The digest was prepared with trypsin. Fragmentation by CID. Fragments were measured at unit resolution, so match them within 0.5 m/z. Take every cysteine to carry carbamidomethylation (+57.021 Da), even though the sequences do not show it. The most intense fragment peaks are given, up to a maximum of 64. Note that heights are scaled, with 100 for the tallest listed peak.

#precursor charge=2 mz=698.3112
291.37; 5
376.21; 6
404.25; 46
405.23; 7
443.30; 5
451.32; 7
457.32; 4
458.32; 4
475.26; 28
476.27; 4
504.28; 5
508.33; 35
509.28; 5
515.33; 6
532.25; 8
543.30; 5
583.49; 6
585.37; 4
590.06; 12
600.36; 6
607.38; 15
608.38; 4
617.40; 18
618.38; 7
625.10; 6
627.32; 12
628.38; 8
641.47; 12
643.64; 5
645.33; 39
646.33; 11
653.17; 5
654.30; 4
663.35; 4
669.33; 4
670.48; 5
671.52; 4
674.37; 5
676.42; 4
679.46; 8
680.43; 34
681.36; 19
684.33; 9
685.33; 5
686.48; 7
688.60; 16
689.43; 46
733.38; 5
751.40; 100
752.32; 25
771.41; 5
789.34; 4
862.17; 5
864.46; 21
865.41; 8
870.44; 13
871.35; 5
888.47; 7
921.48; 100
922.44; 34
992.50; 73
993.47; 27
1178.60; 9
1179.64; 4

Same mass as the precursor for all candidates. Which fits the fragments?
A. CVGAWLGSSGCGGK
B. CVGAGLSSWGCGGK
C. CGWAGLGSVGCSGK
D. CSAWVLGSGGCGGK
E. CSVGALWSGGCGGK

Answer: C
The matched b and y ions number 2 for A, 6 for B, 18 for C, 2 for D and 5 for E.

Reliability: very high
Annotated peaks: 291.37 is y3; 404.25 is b3; 405.23 is b3+i; 451.32 is y4; 457.32 is b4-18; 475.26 is b4; 476.27 is b4+i; 504.28 is a5; 508.33 is y5; 509.28 is y5+i; 532.25 is b5; 590.06 is y12(2+); 607.38 is y6; 608.38 is y6+i; 617.40 is a6; 627.32 is b6-18; 645.33 is b6; 646.33 is b6+i; 674.37 is a7; 676.42 is y7-18; 684.33 is b7-18; 689.43 is precursor-18(2+); 733.38 is y8-18; 751.40 is y8; 752.32 is y8+i; 771.41 is b8-18; 789.34 is b8; 864.46 is y9; 865.41 is y9+i; 870.44 is b9-18; 871.35 is b9-18+i; 888.47 is b9; 921.48 is y10; 922.44 is y10+i; 992.50 is y11; 993.47 is y11+i; 1178.60 is y12; 1179.64 is y12+i